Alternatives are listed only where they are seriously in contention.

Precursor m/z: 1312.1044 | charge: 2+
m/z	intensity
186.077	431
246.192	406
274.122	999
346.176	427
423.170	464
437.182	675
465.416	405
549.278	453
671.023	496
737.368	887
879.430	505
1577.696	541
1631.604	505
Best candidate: LC(cam)YVALDFEQEM(ox)QTAASSSSIEK
P(correct): 0.30
Alternatives: LC(cam)YVALDFEQEM(ox)QTAASSSSLEK, probability 0.30
The I/L forms fit the peaks equally well.
Precursor neutral mass: 2622.194 Da
Peak annotations, taking the likeliest candidate: 274.122 (b2); 423.170 (int C(cam)YV); 437.182 (b3); 737.368 (y7); 879.430 (y9)

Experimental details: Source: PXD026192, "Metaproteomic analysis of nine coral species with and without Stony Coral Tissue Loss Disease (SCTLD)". Protease used: trypsin. Source instrument: Orbitrap Fusion Lumos.